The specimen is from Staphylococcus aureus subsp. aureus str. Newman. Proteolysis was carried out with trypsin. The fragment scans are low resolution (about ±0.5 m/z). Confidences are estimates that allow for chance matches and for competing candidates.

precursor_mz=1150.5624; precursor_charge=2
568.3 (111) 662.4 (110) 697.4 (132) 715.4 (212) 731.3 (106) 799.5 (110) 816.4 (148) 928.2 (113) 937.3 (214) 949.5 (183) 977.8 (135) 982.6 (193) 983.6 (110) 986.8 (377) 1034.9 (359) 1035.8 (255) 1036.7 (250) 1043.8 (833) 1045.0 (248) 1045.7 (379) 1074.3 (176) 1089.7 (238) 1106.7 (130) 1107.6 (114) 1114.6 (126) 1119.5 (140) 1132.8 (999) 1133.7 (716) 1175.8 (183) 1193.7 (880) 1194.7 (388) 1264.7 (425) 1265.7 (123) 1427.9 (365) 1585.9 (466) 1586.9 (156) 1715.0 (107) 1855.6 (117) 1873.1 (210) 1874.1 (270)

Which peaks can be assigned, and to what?
568.3 → b6-H2O
697.4 → b7-H2O or y6-H2O
715.4 → b7 or y6
928.2 → y17-H2O^2
937.3 → y17^2
949.5 → y8
977.8 → y18-H2O^2
986.8 → y18^2
1043.8 → y19^2
1089.7 → b11-H2O
1107.6 → b11
1193.7 → y10
1194.7 → y10 isotope
1264.7 → y11
1265.7 → y11 isotope
1427.9 → y12
1585.9 → y14
1586.9 → y14 isotope
1715.0 → y15
1873.1 → y17
1874.1 → y17 isotope

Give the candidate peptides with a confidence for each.
TINVGTEGTYAPFSFHDK[+8.0142]DGK[+8.0142] (firm)

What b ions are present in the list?
b11.

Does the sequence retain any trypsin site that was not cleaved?
No, none.

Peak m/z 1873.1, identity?
m/z 1873.1 = y17; the last 17 residues (GTEGTYAPFSFHDKDGK), charge 1+.

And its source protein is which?
Amino acid ABC transporter, amino acid-binding protein (NWMN_2313, A0A0H3KAB2), residues 34 to 54.